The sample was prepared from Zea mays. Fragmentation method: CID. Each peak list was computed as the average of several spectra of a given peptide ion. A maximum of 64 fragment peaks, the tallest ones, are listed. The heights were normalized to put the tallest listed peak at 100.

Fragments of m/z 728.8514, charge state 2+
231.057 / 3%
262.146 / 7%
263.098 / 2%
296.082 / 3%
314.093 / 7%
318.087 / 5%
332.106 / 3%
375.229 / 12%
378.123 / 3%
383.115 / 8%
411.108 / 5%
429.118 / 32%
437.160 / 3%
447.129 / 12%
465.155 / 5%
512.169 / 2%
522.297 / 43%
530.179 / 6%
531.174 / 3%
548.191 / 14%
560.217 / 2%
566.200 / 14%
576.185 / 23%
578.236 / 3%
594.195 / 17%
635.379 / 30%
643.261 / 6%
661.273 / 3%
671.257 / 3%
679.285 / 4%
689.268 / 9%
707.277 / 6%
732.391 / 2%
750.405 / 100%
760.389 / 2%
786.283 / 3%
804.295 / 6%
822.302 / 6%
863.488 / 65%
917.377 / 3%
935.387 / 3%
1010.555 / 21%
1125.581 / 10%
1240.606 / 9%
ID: ESDDFIDIFLSR
Confidence in the match: secure, 99%
Modified residues: none
Chemical formula: C65H97N15O23
Calculated mass: 1455.6882 Da
Explained intensity: 87%
Bond coverage: 9 of 11
Protein: Cytochrome P450 71C3 (CYP71C3, P93703)
Location: 298-309
Assignments:
- 231.06: DD internal
- 262.15: y2
- 263.10: DF internal
- 314.09: b3-18
- 318.09: SDD internal
- 332.11: b3
- 375.23: y3
- 378.12: DDF internal
- 429.12: b4-18
- 447.13: b4
- 465.16: SDDF internal
- 522.30: y4
- 566.20: a5
- 576.19: b5-18
- 594.20: b5
- 635.38: y5
- 679.29: a6
- 689.27: b6-18
- 707.28: b6
- 732.39: y6-18
- 750.41: y6
- 804.30: b7-18
- 822.30: b7
- 863.49: y7
- 917.38: b8-18
- 935.39: b8
- 1010.56: y8
- 1125.58: y9
- 1240.61: y10